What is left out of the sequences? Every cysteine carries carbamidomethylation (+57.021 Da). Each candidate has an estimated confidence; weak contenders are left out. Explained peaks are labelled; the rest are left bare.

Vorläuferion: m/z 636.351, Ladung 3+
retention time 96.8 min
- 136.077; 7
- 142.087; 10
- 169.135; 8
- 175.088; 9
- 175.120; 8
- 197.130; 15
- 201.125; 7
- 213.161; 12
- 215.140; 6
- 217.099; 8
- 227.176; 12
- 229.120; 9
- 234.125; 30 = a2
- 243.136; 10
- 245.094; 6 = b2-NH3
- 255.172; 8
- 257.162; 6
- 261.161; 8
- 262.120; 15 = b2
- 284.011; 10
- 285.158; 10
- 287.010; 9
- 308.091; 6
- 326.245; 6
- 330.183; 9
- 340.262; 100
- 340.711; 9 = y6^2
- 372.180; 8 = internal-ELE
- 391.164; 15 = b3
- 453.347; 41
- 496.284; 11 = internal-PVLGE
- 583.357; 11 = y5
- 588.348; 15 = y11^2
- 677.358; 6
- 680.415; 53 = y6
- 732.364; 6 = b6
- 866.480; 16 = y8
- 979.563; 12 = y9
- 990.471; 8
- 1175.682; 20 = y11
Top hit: NFELEVPVLGEPPPNKK - 0.90
Theoretical neutral mass: 1906.0200 Da | Intensity explained: 39% | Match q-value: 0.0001 | Observed mass: 1906.031 Da

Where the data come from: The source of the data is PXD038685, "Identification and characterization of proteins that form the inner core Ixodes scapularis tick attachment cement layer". Species listed for the study: Ixodes scapularis and Oryctolagus cuniculus. The sample: extract: urea protein extract, trypsin digest. Proteins were cut into peptides with trypsin. Note that the instrument was Q Exactive HF.